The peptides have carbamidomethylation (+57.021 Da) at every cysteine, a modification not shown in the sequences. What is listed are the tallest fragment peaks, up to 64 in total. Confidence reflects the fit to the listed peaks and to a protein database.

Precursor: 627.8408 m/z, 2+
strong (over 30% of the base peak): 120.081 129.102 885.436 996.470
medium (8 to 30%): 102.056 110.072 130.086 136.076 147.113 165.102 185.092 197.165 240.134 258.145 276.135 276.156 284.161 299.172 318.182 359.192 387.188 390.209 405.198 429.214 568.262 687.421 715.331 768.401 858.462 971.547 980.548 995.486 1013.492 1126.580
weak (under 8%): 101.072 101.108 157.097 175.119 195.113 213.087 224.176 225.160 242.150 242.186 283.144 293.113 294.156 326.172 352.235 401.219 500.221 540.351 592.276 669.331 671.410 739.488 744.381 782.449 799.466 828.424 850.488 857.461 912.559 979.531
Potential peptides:
* KLQGLFYEEK, 0.99
Formula: C59H91N13O17 | Matched intensity: 68% | Precursor neutral mass: 1253.667 Da | Stretches of unproven order: none
Peaks accounted for:
ion	m/z
y1	147.11
y2	276.16
y3	405.20
y4	568.26
y5	715.33
y6	828.42
y7	885.44
y8	1013.49
y9	1126.58
b2	242.19
b5	540.35
b6	687.42
b7	850.49
b8	979.53
y1-H2O	129.10
y1-NH3	130.09
y2-H2O	258.15
y3-H2O	387.19
y8-H2O	995.49
y8-NH3	996.47
b2-H2O	224.18
b2-NH3	225.16
b3-H2O	352.24
a1	101.11
int. LQ	242.15
int. YE	293.11
int. LQG	299.17
int. GLF	318.18
Imm-Q	101.07
Imm-E	102.06
Imm-F	120.08
Imm-Y	136.08

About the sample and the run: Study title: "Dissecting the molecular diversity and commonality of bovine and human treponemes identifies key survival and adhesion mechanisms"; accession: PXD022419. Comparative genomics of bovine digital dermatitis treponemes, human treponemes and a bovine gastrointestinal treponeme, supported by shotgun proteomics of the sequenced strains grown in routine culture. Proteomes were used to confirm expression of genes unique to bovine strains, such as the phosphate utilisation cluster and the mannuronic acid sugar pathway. Sample conditions: organism: Treponema phagedenis; material: cell pellet. The digestion used trypsin. Instrument | Q Exactive.